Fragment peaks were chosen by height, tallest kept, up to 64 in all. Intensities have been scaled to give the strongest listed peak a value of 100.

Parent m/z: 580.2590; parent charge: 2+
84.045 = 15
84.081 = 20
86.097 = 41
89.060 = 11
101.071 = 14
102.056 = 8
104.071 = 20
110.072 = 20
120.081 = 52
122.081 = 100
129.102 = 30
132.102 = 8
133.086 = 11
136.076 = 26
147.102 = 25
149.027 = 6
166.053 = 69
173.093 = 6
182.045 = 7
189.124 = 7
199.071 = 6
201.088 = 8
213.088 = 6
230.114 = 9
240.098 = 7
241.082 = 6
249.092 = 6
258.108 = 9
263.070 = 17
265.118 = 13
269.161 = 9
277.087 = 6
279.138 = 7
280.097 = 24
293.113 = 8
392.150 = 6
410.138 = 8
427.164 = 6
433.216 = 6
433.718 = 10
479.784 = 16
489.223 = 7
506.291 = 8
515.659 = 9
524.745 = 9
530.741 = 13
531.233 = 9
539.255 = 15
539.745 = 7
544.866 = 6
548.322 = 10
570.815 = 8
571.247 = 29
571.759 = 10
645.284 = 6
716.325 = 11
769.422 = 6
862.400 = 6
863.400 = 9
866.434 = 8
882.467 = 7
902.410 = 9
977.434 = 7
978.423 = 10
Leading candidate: QEFKEAFNM[Oxidation] - 99%
PTMs: oxidation on M9 | Chemical formula: C51H74N12O17S | Calculated mass: 1158.5016 Da | Error: +1.6 ppm | Intensity explained: 35% | Neutral mass: 1158.503 Da
Fragment ions:
166.053: y1
120.081: imm F
280.097: y2
84.081: imm K-NH3
263.070: y2-NH3
84.045: imm E-H2O
101.071: a1
716.325: b6-NH3
863.400: b7-NH3
902.410: y7
230.114: a2
258.108: b2
410.138: y3-NH3
102.056: imm E
977.434: b8-NH3
240.098: b2-H2O
489.223: b8-NH3 2+
241.082: b2-NH3
427.164: y3
645.284: b5-NH3

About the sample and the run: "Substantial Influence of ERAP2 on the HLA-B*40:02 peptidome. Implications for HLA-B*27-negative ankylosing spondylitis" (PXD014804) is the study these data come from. The analysed material came from Homo sapiens. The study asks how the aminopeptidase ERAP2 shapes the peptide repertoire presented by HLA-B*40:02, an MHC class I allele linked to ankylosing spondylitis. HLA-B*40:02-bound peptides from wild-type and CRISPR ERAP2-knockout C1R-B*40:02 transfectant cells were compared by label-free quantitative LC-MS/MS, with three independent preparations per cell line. The sample: strain: HMy2.C1R transfected with HLA-B*40:02; material: B lymphoblastoid cells; extract: HLA class I-bound peptides (W6/32 immunoaffinity, acid elution). Peptides analyzed as is, no protease digest. The instrument was Q Exactive, and the fragmentation method was HCD.